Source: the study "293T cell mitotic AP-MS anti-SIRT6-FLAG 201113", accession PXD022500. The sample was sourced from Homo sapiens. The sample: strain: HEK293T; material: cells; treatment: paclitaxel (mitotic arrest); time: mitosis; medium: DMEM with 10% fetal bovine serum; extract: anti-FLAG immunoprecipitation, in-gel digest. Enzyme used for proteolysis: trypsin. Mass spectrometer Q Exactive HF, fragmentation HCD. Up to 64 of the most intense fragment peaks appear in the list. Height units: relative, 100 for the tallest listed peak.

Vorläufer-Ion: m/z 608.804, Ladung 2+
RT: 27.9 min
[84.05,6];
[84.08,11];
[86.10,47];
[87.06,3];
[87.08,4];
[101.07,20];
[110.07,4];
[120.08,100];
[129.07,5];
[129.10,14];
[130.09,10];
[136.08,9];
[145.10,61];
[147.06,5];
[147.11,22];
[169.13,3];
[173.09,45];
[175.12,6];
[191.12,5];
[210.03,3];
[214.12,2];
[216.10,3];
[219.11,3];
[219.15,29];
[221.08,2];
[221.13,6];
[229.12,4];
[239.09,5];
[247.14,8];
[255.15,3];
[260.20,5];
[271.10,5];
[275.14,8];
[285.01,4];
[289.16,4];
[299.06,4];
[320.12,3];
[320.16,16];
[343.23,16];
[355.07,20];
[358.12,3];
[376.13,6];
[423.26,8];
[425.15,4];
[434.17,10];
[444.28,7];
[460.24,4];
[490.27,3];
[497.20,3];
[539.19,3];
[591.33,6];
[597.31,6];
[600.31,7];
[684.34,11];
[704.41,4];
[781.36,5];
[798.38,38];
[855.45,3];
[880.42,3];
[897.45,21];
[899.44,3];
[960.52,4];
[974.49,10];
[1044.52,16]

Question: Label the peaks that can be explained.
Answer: 147.11 [y1], 260.20 [y2], 423.26 [y3], 597.31 [y4], 684.34 [y5], 798.38 [y6], 897.45 [y7], 1044.52 [y8], 173.09 [b2], 320.16 [b3], 129.10 [y1-H2O], 130.09 [y1-NH3], 781.36 [y6-NH3], 880.42 [y7-NH3], 145.10 [a2], 191.12 [int AF-CO], 214.12 [int VN], 219.11 [int AF], 219.15 [int FV-CO], 247.14 [int FV], 358.12 [int NSC(pam)-H2O], 376.13 [int NSC(pam)], 425.15 [int SC(pam)Y], 84.08 [imm(K-NH3)], 86.10 [imm(L/I)], 87.06 [imm(N)], 120.08 [imm(F)], 136.08 [imm(Y)]

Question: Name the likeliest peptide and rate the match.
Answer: TAFVNSC(pam)YIK, fairly confident, 90%

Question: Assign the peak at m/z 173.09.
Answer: At m/z 173.09: b2, corresponding to the first 2 residues (TA), charge 1+.